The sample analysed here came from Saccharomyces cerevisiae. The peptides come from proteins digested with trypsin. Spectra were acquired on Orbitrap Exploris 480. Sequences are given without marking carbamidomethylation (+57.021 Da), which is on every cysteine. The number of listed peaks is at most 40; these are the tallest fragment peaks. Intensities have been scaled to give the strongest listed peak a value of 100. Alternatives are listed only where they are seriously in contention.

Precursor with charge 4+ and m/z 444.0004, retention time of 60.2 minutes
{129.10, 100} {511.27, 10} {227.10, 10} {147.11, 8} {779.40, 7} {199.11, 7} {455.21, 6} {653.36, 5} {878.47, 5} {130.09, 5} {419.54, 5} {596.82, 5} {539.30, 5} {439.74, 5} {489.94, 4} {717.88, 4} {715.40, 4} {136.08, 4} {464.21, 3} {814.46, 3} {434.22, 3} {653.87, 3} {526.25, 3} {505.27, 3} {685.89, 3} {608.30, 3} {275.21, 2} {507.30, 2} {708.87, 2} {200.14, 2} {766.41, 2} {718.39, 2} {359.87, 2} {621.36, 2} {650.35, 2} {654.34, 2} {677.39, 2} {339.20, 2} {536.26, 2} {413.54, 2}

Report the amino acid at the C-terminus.
Lysine, written K.

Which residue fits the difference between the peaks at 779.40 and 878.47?
Taking the difference yields 99.07, in agreement with valine (V), residue mass 99.07.

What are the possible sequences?
IKPEIDAKVEEM[+15.9949]VKK
Match probability: 0.99

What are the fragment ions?
y_1-18 at 129.10, y_1-17 at 130.09, y_1 at 147.11, y_2 at 275.21, y_9^3+ at 359.87, y_7^2+ at 439.74, internal PEID at 455.21, y_9-64^2+ at 507.30, y_13^3+ at 511.27, internal PEIDA at 526.25, y_9^2+ at 539.30, y_10^2+ at 596.82, y_11-64^2+ at 621.36, y_5 at 650.35, y_11^2+ at 653.36, internal PEIDAK at 654.34, y_12-18^2+ at 708.87, y_6-64 at 715.40, y_12^2+ at 717.88, y_13^2+ at 766.41, y_6 at 779.40, y_7-64 at 814.46, y_7 at 878.47